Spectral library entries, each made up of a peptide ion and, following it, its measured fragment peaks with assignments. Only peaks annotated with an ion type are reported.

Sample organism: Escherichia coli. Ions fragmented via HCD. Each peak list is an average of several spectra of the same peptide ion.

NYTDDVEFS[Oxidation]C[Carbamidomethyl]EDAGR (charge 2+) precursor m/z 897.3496
#1 136.076	43.1 = immonium Y
#2 175.119	11.5 = y1
#3 232.140	8.3 = y2
#4 250.118	100.0 = a2
#5 261.086	11.9 = b2-NH3
#6 278.113	42.5 = b2
#7 303.177	41.5 = y3
#8 332.108	22.0 = int. TDD
#9 362.134	9.8 = b3-NH3
#10 379.160	15.6 = b3
#11 418.204	11.6 = y4
#12 495.171	5.9 = int. YTDD
#13 547.245	9.7 = y5
#14 592.189	6.5 = b5-NH3
#15 609.214	9.0 = b5
Conf.: near certain

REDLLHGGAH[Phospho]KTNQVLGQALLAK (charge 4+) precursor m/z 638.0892
#1 218.150	24.3 = y2
#2 257.124	14.0 = int. GQA
#3 331.233	24.9 = y3
#4 382.706	18.9 = b6 2+
#5 401.177	26.4 = b3
#6 444.318	13.1 = y4
#7 475.246	8.9 = b9 2+
#8 514.262	19.8 = b4
#9 515.354	16.2 = y5
#10 599.350	9.4 = a5
#11 627.345	60.4 = b5
#12 643.413	9.0 = y6
#13 700.434	91.7 = y7
#14 764.404	17.5 = b6
#15 813.518	100.0 = y8
#16 912.586	21.7 = y9
#17 949.484	11.1 = b9
Conf.: near certain